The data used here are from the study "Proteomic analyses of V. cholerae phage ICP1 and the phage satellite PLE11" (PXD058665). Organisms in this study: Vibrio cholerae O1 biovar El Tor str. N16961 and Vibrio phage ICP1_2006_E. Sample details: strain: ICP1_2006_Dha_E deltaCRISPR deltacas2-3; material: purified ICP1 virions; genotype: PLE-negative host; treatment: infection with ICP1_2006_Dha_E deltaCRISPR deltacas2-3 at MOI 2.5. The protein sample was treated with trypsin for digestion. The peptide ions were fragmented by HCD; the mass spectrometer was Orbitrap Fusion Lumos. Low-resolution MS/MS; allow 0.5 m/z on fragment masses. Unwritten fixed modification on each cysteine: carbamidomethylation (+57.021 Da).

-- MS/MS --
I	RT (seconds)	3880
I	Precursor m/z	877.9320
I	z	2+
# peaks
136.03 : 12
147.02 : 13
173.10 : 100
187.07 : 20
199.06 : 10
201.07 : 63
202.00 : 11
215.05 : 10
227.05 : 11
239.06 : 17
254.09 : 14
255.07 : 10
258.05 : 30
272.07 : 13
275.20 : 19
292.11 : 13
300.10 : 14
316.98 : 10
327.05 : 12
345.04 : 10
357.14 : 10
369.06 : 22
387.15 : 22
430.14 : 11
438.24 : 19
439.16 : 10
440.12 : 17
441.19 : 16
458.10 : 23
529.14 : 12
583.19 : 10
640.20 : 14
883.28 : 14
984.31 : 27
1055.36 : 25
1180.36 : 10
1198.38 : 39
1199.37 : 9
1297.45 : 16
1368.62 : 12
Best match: SLADAVE(me)ATENSDYKK 0.90
Theoretical neutral mass: 1753.8370 Da | Error: +7.1 ppm | Matched intensity: 74% | Bond coverage: 12 of 15 | Precursor neutral mass: 1753.849 Da
Identified fragments: a2 (173.10) | b2 (201.07) | y10 (1198.38) | y2-NH3 (258.05) | y8 (984.31) | y9 (1055.36) | b5 (458.10) | b4 (387.15) | b4-H2O (369.06) | y2 (275.20) | y3 (438.24) | b5-H2O (440.12) | y11 (1297.45) | y5 (640.20) | b3-H2O (254.09) | y7 (883.28) | y1 (147.02) | b3 (272.07) | a6 (529.14) | Y immonium (136.03) | y12 (1368.62) | a5 (430.14) | y10-H2O (1180.36) | y10 13C (1199.37)